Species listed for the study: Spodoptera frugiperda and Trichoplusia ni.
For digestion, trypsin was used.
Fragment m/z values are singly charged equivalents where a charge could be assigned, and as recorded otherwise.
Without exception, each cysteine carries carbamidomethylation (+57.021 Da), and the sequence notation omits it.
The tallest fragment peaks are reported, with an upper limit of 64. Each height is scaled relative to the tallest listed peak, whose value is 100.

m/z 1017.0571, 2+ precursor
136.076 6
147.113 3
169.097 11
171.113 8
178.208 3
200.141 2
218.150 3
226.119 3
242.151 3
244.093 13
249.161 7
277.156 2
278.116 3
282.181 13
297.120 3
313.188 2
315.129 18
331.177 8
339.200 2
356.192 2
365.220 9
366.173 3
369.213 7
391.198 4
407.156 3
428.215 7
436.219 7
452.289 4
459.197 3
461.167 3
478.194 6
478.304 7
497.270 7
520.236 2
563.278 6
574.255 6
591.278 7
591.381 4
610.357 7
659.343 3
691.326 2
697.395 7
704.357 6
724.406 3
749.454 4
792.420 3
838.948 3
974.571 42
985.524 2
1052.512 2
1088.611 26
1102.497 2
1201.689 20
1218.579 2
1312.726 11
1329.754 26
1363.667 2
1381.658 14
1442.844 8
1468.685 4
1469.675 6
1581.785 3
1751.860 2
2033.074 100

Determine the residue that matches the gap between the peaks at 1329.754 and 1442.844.
Subtraction gives 113.090, which matches the residue mass of leucine or isoleucine (L/I) (113.084).

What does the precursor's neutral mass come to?
Result 2032.100 Da; calc: (m/z − 1.00728) × 2.

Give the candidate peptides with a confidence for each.
1. LYNEAIQLNPQSALLFAK, 99%

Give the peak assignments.
974.571: y9, 1329.754: y12, 1088.611: y10, 1201.689: y11, 315.129: NEA internal, 1312.726: y12-NH3, 365.220: y3, 1442.844: y13, 591.278: b5, 428.215: NEAI internal, 478.304: y4, 610.357: PQSALL internal, 249.161: a2, 497.270: PQSAL internal, 704.357: b6, 136.076: immonium Y, 478.194: YNEA internal, 574.255: b5-NH3, 391.198: b3, 591.381: y5, 749.454: y7, 218.150: y2, 297.120: NEA-H2O internal, 147.113: y1, 407.156: YNE internal, 277.156: b2, 356.192: QLN internal, 313.188: AIQ internal, 520.236: b4, 200.141: y2-H2O

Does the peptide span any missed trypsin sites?
None.

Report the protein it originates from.
Heat shock protein 70 cognate-interacting protein-like protein (A0A5Q0TYX2, Spodoptera frugiperda), residues 145 to 162; the same sequence is also encoded elsewhere (other genes: 2).

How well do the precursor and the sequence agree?
Expected m/z 1017.0569; deviation +0.2 ppm.